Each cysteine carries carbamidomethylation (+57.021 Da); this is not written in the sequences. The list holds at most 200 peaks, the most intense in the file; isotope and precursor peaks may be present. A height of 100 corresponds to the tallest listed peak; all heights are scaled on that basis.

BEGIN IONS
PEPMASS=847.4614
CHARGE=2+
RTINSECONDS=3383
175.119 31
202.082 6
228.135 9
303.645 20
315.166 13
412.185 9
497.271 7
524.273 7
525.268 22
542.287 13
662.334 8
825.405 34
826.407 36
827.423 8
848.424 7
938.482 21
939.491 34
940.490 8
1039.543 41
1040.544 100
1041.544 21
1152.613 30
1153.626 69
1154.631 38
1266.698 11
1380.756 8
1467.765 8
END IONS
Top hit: AGVSNLLTIYSALTDR
Chance of being right: 0.99
Mods: none | Formula: C74H124N20O25 | Monoisotopic mass: 1692.9046 Da | Mass error: +2.1 ppm | Protein: Tryptophan--tRNA ligase (trpS, A0A9R0NRK9) | Species: Amycolatopsis mediterranei | Neutral mass: 1692.908 Da
Interpreted peaks: 175.119 = y1, 202.082 = internal-SN, 228.135 = b3, 315.166 = b4, 412.185 = b5-NH3, 524.273 = b6-H2O, 525.268 = b6-NH3, 542.287 = b6, 662.334 = y6, 825.405 = y7, 938.482 = y8, 1039.543 = y9, 1152.613 = y10

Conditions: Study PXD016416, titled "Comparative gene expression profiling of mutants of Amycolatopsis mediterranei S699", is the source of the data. Source organism: Amycolatopsis mediterranei S699. Sample conditions: material: cells. The digest was prepared with trypsin. MS instrument: Q Exactive.